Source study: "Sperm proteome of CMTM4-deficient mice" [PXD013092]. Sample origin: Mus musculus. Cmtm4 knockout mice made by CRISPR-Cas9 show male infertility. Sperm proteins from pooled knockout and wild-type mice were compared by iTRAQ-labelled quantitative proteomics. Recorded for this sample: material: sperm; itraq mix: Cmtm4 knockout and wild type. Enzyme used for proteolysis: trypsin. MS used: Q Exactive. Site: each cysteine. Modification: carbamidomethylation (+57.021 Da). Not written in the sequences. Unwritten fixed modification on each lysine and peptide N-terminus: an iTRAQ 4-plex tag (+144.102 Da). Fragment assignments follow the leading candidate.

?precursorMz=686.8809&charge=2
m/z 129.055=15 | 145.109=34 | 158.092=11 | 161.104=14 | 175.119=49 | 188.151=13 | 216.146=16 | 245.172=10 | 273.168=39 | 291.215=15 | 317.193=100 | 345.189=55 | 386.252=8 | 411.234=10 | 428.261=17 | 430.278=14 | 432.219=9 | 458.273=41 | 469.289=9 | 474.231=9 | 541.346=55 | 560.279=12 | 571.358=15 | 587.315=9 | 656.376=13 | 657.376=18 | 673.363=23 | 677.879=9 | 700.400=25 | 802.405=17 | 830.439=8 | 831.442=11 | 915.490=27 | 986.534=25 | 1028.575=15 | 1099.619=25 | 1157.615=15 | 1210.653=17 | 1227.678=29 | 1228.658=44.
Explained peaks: y(1) +R (175.12) | y(5) (673.36) | y(8) +ELI (1028.58) | y(9) +E (1157.62) | b(1) +A (216.15) | b(2) +E (345.19) | b(3) +E (474.23) | b(4) +L (587.32) | b(5) +I (700.40) | y(1)-NH3 (158.09) | a(1) (188.15) | a(2) (317.19) | parent-H2O++ (677.88) | tag ion (145.11)
Suggested sequence: AEELIQEIQR
Certainty: 99%
Modifications: only the fixed ones
Explained intensity: 42%
Bonds covered: 6 of 9
Protein: Rab GTPase-binding effector protein 2 (Rabep2, Q91WG2)
Residues: 160-169
Taxon: Mus musculus
Precursor neutral mass: 1371.747 Da